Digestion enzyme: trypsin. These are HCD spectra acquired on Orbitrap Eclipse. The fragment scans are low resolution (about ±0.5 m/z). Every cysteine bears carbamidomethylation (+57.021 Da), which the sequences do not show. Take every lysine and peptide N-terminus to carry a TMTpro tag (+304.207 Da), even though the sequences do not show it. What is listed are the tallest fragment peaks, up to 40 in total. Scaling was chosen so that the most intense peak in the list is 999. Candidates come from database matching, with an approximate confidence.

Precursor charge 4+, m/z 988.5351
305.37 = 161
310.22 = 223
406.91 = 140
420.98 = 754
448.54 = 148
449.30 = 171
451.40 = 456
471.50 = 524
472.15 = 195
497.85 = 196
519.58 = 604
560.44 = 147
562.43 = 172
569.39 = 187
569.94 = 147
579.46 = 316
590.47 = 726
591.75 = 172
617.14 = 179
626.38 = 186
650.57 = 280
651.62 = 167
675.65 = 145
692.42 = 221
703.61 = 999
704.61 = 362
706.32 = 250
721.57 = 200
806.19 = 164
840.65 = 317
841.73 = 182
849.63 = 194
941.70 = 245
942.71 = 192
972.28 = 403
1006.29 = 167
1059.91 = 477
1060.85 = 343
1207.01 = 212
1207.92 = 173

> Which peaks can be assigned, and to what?
y1 +K at 451.40, y2 +Q at 579.46, y3 +A at 650.57, y4 +A at 721.57, y5 +Q at 849.63, y7 +PL at 1059.91, y8 +F at 1207.01, y12++ at 806.19, b2 +VD at 519.58, b3 +A at 590.47, b4 +I at 703.61, b5 +H at 840.65, b5++ at 420.98, b6 +T at 941.70, b6++ at 471.50, b8++ +PV at 569.39, b10++ +LC at 706.32, a3 or y2-NH3 at 562.43, b4 iso1 at 704.61, b5 iso1 at 841.73, y7 iso1 at 1060.85, y8 iso1 at 1207.92

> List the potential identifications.
VDAIHTPVLCLNAADDPFSPVHAFPLQAAQK
Est. probability: 0.99